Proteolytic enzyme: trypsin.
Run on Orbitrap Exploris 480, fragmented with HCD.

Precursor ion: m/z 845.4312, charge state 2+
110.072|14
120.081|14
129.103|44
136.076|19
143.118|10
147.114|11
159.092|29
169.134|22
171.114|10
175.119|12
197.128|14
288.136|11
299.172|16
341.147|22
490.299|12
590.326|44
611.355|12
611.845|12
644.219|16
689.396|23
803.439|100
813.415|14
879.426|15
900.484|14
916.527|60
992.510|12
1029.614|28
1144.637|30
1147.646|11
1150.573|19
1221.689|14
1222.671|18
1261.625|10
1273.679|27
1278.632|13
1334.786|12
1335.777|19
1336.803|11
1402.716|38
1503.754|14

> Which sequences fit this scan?
WTEEDLINVSTNLR
Confidence in the match: firm

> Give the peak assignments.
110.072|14 none
120.081|14 none
129.103|44 none
136.076|19 none
143.118|10 none
147.114|11 none
159.092|29 W immonium
169.134|22 none
171.114|10 none
175.119|12 y1
197.128|14 none
288.136|11 b2
299.172|16 none
341.147|22 none
490.299|12 none
590.326|44 y5
611.355|12 none
611.845|12 none
644.219|16 none
689.396|23 y6
803.439|100 y7
813.415|14 none
879.426|15 none
900.484|14 none
916.527|60 y8
992.510|12 none
1029.614|28 y9
1144.637|30 y10
1147.646|11 none
1150.573|19 none
1221.689|14 none
1222.671|18 none
1261.625|10 none
1273.679|27 y11
1278.632|13 none
1334.786|12 none
1335.777|19 none
1336.803|11 none
1402.716|38 y12
1503.754|14 y13